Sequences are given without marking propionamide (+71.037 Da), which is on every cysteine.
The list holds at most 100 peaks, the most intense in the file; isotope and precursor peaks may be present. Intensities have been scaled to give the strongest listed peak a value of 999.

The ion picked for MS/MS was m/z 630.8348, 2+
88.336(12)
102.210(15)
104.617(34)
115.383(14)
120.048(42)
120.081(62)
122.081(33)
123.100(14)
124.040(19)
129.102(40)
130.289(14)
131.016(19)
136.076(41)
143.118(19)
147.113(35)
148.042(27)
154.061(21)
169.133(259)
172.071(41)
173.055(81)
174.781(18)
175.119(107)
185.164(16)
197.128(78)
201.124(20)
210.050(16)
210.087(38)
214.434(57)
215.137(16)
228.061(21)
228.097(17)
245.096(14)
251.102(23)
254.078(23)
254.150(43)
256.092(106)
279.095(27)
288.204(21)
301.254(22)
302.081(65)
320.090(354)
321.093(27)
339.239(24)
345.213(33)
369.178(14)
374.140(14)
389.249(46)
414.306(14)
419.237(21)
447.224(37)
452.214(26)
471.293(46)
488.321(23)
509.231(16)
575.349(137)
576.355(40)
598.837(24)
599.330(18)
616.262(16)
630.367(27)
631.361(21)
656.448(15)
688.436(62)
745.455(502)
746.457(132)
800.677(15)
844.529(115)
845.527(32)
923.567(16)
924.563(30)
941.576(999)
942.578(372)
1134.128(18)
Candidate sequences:
#1 DGM(ox)PVGLSVTLR (99%)
Molecular formula: C53H93N15O18S
Mass error: +0.5 ppm
Backbone bonds with an ion: 10 of 11
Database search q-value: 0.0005
Measured neutral mass: 1259.655 Da
Order not shown by the fragments: D1-G2
What each peak is:
y1	175.119
y2	288.204
y3	389.249
y4	488.321
y5	575.349
y6	688.436
y7	745.455
y8	844.529
y9	941.576
y9(2+)	471.293
b2	173.055
b3	320.090
y9-18	923.567
b3-64	256.092
b3-18	302.081
b5-64	452.214
b6-64	509.231
precursor-64(2+)	598.837
internal-PV-28	169.133
internal-PV	197.128
internal-LS	201.124
internal-TL	215.137
internal-M(ox)P	245.096
internal-PVG	254.150
b3+i	321.093
y5+i	576.355
y7+i	746.457
y8+i	845.527
y9+i	942.578

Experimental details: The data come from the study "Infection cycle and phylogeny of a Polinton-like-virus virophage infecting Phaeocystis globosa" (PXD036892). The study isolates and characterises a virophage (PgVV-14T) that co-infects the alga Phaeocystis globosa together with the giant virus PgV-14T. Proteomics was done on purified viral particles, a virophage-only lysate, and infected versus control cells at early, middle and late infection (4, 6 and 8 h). Sample conditions: method: Q Exactive HF. Digestion of the proteins employed trypsin. Tandem mass spectra were obtained by HCD.